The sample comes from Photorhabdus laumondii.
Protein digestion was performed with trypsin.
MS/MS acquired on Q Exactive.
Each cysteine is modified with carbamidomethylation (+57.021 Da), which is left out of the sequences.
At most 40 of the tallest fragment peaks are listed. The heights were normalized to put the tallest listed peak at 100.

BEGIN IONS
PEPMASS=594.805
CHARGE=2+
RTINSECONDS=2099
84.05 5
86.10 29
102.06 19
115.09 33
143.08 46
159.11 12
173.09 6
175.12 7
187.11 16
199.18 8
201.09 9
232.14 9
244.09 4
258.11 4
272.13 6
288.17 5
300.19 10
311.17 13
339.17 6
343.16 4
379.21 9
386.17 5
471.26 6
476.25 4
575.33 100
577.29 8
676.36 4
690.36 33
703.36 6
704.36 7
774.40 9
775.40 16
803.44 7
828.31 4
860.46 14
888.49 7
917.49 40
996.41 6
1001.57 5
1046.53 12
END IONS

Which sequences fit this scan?
AAEGGIDPVFGR [0.99]

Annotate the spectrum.
575.33,y5
143.08,b2
917.49,y9
115.09,a2
690.36,y6
86.10,immonium L/I
102.06,immonium E
860.46,y8
1046.53,y10
232.14,y2
379.21,y3
201.09,internal AE
803.44,y7
175.12,y1
173.09,internal AE-CO
272.13,b3
84.05,immonium E-H2O
386.17,b5
244.09,internal EGG
258.11,internal AEG
343.16,internal GGID

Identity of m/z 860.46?
m/z 860.46 = y8; the last 8 residues (GIDPVFGR), charge 1+.

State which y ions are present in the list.
y1, y2, y3, y5, y6, y7, y8, y9 and y10.

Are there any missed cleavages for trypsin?
Missed cleavages: none.